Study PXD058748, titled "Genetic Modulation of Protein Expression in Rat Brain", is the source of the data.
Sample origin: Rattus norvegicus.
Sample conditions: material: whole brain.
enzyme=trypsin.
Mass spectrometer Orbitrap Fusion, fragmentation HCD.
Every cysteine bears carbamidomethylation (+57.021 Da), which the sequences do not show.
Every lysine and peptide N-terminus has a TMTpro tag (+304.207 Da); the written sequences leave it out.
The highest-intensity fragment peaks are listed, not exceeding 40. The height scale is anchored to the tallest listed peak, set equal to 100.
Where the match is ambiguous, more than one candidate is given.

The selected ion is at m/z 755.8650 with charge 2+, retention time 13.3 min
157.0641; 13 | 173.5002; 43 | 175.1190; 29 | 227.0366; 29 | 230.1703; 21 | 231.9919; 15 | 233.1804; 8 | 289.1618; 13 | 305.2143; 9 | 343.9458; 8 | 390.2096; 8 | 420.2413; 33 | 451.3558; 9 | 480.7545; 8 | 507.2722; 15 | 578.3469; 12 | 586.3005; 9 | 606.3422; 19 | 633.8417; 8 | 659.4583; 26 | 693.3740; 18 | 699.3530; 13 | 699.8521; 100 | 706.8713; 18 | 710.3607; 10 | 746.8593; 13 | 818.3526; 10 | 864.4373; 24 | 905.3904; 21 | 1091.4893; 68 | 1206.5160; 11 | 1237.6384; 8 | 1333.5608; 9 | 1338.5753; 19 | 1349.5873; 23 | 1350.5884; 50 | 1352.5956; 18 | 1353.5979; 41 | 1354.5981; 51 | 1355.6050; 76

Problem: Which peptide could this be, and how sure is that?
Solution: DSVSGGGPCTNR (almost certain, 99%)

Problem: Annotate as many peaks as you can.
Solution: {"175.1190": "y1+", "289.1618": "y2+", "305.2143": "whole tag", "390.2096": "y3+", "420.2413": "b1+", "507.2722": "b2+", "578.3469": "a3+", "606.3422": "b3+", "693.3740": "b4+", "746.8593": "p-H2O++", "818.3526": "y8+", "864.4373": "b7+", "905.3904": "y9+", "1091.4893": "y11+"}

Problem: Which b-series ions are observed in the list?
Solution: b1, b2, b3, b4 and b7.

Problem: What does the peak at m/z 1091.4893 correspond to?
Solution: m/z: 1091.4893 | Ion: y11+ | Description: the last 11 residues (SVSGGGPCTNR), charge 1+

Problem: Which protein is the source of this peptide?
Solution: Glutamate receptor ionotropic, NMDA 2B (Grin2b, Q00960), residues 1165 to 1176.